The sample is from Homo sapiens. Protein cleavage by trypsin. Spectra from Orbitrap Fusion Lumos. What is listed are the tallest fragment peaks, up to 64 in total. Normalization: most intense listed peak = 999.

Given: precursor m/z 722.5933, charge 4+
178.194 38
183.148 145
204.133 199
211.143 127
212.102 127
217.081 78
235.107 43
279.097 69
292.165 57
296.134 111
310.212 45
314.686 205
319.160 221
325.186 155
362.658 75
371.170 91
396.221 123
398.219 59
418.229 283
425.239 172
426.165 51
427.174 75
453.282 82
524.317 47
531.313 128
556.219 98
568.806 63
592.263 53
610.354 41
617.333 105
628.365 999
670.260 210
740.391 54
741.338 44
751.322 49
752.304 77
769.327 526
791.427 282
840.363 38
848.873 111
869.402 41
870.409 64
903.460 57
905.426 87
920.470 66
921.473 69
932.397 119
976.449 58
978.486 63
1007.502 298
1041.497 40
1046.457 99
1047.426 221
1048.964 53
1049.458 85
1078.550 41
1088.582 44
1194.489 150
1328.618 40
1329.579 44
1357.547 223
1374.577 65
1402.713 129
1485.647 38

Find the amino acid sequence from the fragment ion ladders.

Precursor: m/z 722.5933; charge: 4+; neutral mass: 2886.344 Da.

Starting from water plus a proton (19.018), the y series reads from the C-terminus:
y2 204.133: +185.115 = a gap, perhaps G + K
y3 319.160: +115.027 = D
y4 418.229: +99.069 = V
y5 531.313: +113.084 = L/I
y6 628.365: +97.052 = P
y7 791.427: +163.062 = Y
y8 920.470: +129.043 = E
y9 1007.502: +87.032 = S
y? 1402.713: +395.211 = a gap of unknown composition
Going from the last y ion to the whole peptide (MH+): 1484.64 = a gap of unknown composition

Reading from the N-terminal end, the b series starts at a proton (1.007):
b? 296.134: +295.127 = a gap of unknown composition
b? 427.174: +131.040 = M
b? 556.219: +129.045 = E
b? 670.260: +114.041 = N
b? 769.327: +99.067 = V
b? 932.397: +163.070 = Y
b? 1047.426: +115.029 = D
b? 1194.489: +147.063 = F
b? 1357.547: +163.058 = Y
b? 1485.647: +128.100 = K

Putting the steps together: {295.127}MENVYDFYK{395.211}SEYPLVD{185.115}. This is not a full sequence. Mass does not tell L from I, so L stands for either.

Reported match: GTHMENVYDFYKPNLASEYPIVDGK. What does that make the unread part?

Gap 295.127 -> GTH (295.128)
Gap 395.211 -> PNLA (395.217)
Gap 185.115 -> GK (185.116)
Its calculated mass is 2886.353 Da, and the precursor gives 2886.344.

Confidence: 99%
Assigned peaks:
  183.148 int. PI-CO
  204.133 y2
  211.143 int. PI
  212.102 int. PN
  217.081 int. SE
  279.097 int. YD
  292.165 int. YK
  296.134 b3
  310.212 int. PIV
  314.686 y6++
  319.160 y3
  325.186 int. PNL
  396.221 y7++
  418.229 y4
  425.239 int. PIVD
  426.165 int. YDF
  427.174 b4
  453.282 int. KPNL
  531.313 y5
  556.219 b5
  610.354 y6-H2O
  628.365 y6
  670.260 b6
  741.338 a7
  751.322 b7-H2O
  752.304 b7-NH3
  769.327 b7
  791.427 y7
  840.363 b14-NH3++
  848.873 b14++
  920.470 y8
  921.473 y8 M+1
  932.397 b8
  978.486 y17++
  1007.502 y9
  1047.426 b9
  1048.964 b18++
  1049.458 b18++ M+1
  1194.489 b10
  1357.547 b11
  1402.713 y13
  1485.647 b12